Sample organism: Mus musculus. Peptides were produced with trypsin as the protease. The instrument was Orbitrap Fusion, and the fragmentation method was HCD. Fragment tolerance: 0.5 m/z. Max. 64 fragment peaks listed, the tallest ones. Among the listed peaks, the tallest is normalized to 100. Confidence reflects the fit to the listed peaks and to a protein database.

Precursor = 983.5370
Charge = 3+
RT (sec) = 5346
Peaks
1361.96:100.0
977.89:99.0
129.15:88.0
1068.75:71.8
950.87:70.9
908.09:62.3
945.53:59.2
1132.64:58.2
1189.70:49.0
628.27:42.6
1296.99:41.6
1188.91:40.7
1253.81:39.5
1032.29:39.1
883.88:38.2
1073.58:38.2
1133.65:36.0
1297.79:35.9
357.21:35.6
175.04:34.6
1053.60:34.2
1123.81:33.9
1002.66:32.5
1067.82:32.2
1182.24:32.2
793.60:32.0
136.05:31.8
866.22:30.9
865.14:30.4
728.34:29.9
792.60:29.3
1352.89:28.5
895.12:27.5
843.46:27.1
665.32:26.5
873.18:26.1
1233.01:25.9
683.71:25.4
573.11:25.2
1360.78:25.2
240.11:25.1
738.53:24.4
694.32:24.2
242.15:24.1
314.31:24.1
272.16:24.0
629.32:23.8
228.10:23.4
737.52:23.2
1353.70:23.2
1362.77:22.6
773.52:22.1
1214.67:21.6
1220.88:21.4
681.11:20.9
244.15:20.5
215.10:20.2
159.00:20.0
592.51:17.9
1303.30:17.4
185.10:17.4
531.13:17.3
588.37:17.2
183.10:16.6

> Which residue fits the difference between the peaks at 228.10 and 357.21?
Measured gap 129.11 versus residue mass 129.04: a match to glutamate (E).

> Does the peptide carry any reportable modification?
No, there is none to report.

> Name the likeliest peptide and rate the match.
1. VKESEIQYLKQEISSLKDELQTALR, 0.99

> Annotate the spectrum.
imm. Y (136.05), y1 (175.04), b2 (228.10), b3 (357.21), y5 (588.37), y12 2+ (681.11), y13 2+ (737.52), b12 2+ (738.53), y22 3+ (865.14), y15 2+ (866.22), b15-H2O 2+ (873.18), y23 3+ (908.09), y8 (945.53), y24 3+ (950.87), b17 2+ (1002.66), y9 (1073.58), y20 2+ (1188.91), y22 2+ (1296.99), y12 (1360.78)

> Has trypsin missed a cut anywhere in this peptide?
Yes; the enzyme missed 3, after K2, K10 and K17.

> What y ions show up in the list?
y1, y5, y8, y9, y12, y13, y15, y20, y22, y23 and y24.